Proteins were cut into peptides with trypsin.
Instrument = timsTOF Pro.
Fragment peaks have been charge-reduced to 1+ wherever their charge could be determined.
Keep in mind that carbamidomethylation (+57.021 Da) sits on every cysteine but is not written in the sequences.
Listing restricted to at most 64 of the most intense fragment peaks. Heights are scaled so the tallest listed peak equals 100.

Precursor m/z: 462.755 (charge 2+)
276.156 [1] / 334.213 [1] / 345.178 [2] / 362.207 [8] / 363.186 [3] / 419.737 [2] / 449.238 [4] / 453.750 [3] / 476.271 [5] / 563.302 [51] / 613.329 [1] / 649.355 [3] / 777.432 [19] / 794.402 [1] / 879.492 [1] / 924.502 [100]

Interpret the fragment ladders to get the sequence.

A neutral mass of 923.495 Da follows from the precursor at m/z 462.755 with charge 2+.

y series, C-terminal end first, starting from the mass of water plus a proton (19.018):
y2 276.156: +257.138 = a gap consistent with E + K, or R + T
y3 363.186: +87.030 = S
y4 476.271: +113.085 = L/I
y5 563.302: +87.031 = S
y(n) 777.432: +214.130 = a gap consistent with L/I + T
The gap from the last y ion to the whole peptide (MH+) is 147.07, which corresponds to F

b ladder as read from the N-terminus, with a proton (1.007) as the base:
b(n) 362.207: +361.200 = a gap that this step does not resolve
b(n) 449.238: +87.031 = S
b(n) 649.355: +200.117 = a gap consistent with L/I + S, or T + V
From the end of the b ladder to the whole peptide (MH+, less water): 257.14 = a gap consistent with E + K, or R + T

From these steps alone: F{214.130}SLS{257.138}. L = Leu or Ile.

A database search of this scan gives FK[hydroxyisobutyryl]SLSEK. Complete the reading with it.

K[hydroxyisobutyryl] accounts for the 214.130 gap (calc. 214.132).
EK accounts for the 257.138 gap (calc. 257.138).
The whole peptide comes to 923.496 Da, against 923.495 measured.

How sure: very likely, 90%
Identified fragments:
m/z 276.16: y2
m/z 334.21: a2
m/z 345.18: b2-NH3
m/z 362.21: b2
m/z 363.19: y3
m/z 449.24: b3
m/z 453.75: precursor-H2O++
m/z 476.27: y4
m/z 563.30: y5
m/z 649.36: b5
m/z 777.43: y6
m/z 924.50: precursor